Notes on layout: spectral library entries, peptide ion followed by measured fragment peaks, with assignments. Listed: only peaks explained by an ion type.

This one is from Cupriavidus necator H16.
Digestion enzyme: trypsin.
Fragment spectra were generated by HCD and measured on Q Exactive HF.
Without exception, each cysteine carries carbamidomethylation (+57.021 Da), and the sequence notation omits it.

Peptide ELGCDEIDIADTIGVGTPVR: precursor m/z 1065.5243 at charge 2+
175.119/108 "y1"
215.139/113 "a2"
218.060/50 "internal-GC"
225.123/89 "b2-H2O"
243.134/58 "b2"
245.077/86 "internal-DE"
276.065/48 "internal-CD"
282.145/40 "b3-H2O"
333.086/154 "internal-GCD"
358.160/55 "internal-DEI"
371.240/276 "y3"
405.107/75 "internal-CDE"
442.175/118 "b4-H2O"
446.170/47 "internal-LGCD"
462.129/139 "internal-GCDE"
472.288/75 "y4"
529.309/569 "y5"
557.203/279 "b5-H2O"
575.213/155 "b5"
628.378/115 "y6"
685.399/599 "y7"
686.246/280 "b6-H2O"
704.255/133 "b6"
789.346/48 "a7"
798.484/169 "y8"
799.329/102 "b7-H2O"
817.339/101 "b7"
899.531/320 "y9"
914.355/90 "b8-H2O"
932.366/129 "b8"
1014.559/441 "y10"
1027.441/46 "b9-H2O"
1045.444/55 "b9"
1067.587/45 "y11-H2O"
1085.596/999 "y11"
1198.680/370 "y12"
1295.699/45 "y13-H2O"
1313.707/977 "y13"
1426.791/348 "y14"
1555.835/126 "y15"
1670.863/152 "y16"
1887.912/51 "y18"
Chance of being right: 99%

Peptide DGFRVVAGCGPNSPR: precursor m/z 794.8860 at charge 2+
175.119/44 "y1"
255.145/46 "y2-NH3"
459.200/16 "b4-NH3"
476.225/16 "b4"
737.373/999 "y14++"
745.398/15 "b7"
785.884/57 "parent-H2O++"
786.376/83 "parent-NH3++"
844.375/48 "y8"
898.379/16 "y9-NH3"
915.412/54 "y9"
1014.482/58 "y10"
1230.574/18 "b12"
1317.604/43 "b13"
Chance of being right: 99%